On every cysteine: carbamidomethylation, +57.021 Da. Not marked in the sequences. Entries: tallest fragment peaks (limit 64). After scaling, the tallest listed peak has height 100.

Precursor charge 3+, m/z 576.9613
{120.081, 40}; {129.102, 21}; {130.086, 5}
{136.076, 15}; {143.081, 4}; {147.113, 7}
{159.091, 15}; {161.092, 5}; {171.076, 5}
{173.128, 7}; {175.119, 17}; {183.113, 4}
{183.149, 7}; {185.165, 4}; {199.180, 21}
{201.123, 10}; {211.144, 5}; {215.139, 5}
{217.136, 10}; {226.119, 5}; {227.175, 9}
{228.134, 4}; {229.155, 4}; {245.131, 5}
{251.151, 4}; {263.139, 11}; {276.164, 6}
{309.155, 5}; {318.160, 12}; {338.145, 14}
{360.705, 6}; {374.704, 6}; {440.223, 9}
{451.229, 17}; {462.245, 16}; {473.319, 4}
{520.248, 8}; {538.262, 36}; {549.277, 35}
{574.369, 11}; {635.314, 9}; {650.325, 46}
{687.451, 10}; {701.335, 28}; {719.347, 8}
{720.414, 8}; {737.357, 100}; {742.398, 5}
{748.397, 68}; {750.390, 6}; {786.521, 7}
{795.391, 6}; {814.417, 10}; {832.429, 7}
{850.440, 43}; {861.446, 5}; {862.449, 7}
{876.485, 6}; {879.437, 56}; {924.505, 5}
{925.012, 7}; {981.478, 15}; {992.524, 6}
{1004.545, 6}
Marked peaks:
175.119,y1
276.164,y2
462.245,y3
549.277,y4
650.325,y5
737.357,y6
850.440,y7
981.478,y8
338.145,b3
451.229,b4
226.119,b4++
538.262,b5
635.314,b6
318.160,b6++
748.397,b7
374.704,b7++
879.437,b8
440.223,b8++
992.524,b9
719.347,y6-H2O
832.429,y7-H2O
520.248,b5-H2O
309.155,b6-H2O++
173.128,internal LS-CO
183.113,internal LS-H2O
183.149,internal PL-CO
201.123,internal LS
211.144,internal PL
217.136,internal LM-CO
245.131,internal LM
251.151,internal HL
159.091,Imm-W
Top candidate: AEHLSPLMLSTSWTR
Confidence: 0.99
Also possible: none
Chemical formula: C76H121N21O23S | Explained intensity: 67% | Cleavages seen: 12 of 14 | Source protein: Lysosomal alpha-glucosidase (GAA, P10253) | Protein positions: 261-275 | Observed mass: 1727.862 Da

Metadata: Sample origin: Homo sapiens. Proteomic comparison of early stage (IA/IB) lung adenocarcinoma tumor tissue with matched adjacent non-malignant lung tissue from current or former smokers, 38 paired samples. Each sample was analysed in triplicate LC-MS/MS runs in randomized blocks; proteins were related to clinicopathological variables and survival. Sample conditions: material: lung tissue; clinical group: lung adenocarcinoma tumor; method: nanoLC-MS/MS, Q Exactive Plus, data-dependent, label-free. Acquired with HCD fragmentation.